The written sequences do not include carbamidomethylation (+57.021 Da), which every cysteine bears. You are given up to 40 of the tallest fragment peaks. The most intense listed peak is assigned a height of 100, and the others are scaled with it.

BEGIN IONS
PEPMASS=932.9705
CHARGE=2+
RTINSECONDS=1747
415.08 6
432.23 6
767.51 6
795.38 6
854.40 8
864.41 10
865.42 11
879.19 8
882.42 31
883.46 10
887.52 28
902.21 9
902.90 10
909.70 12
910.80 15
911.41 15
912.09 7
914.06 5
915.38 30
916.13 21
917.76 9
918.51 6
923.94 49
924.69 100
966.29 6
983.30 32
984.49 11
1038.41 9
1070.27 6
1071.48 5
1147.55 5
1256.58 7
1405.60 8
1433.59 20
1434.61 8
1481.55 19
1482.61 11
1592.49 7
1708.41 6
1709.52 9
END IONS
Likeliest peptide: RVQPQWSPPAGTQPCR
ID confidence: 90%
Mods: only the fixed ones
Formula: C80H125N27O23S
Calculated monoisotopic mass: 1863.9162 Da
Intensity explained: 65%
Cleavages seen: 6 of 15
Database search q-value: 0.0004
Residues the ladder does not order: R1-Q3, P4-Q5, P8-A10, G11-Q13, P14-R16
Matched peaks: 415.08 is y3-NH3; 432.23 is y3; 767.51 is a6; 795.38 is b6; 854.40 is a7; 864.41 is b7-H2O; 865.42 is b7-NH3; 882.42 is b7; 883.46 is b7 isotope; 923.94 is precursor-H2O++; 924.69 is precursor-NH3++; 966.29 is y9-NH3; 983.30 is y9; 984.49 is y9 isotope; 1070.27 is y10; 1147.55 is b10; 1256.58 is y11; 1405.60 is a13; 1433.59 is b13; 1434.61 is b13 isotope; 1481.55 is y13; 1482.61 is y13 isotope; 1592.49 is y14-NH3

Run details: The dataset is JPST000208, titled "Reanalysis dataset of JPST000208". The sample material stems from Homo sapiens. Sample details: material: cultured cells; health: colorectal cancer; mixed cell lines: SW480 (non-metastatic) and SW620 (metastatic). The proteins had been digested by trypsin. Instrument of acquisition: LTQ Orbitrap Velos. Fragments were measured at unit resolution, so match them within 0.5 m/z.